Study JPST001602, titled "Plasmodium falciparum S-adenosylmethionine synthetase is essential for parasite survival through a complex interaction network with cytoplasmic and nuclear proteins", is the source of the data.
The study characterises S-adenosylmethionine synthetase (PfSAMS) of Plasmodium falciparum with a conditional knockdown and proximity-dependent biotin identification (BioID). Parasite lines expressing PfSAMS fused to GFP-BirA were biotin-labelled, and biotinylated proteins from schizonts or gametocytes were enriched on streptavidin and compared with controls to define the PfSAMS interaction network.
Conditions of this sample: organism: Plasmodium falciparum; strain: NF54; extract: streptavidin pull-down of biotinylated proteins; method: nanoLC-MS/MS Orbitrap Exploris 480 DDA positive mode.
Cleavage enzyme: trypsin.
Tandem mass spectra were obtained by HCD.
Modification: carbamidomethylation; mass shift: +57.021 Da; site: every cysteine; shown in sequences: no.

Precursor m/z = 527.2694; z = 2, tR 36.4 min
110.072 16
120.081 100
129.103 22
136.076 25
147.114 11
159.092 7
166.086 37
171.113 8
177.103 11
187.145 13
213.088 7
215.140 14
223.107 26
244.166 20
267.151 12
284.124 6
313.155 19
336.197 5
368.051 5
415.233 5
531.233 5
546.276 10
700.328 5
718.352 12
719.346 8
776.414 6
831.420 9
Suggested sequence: KEEMSILGF
Confidence in the match: 60%
Other candidates: none of these (confidence 40%)
Observed mass: 1052.524 Da
Assignments:
| m/z | ion |
|---|---|
| 166.09 | y1 |
| 223.11 | y2 |
| 336.20 | y3 |
| 718.35 | b6 |
| 831.42 | b7 |
| 700.33 | b6-H2O |
| 171.11 | internal LG |
| 120.08 | imm(F) |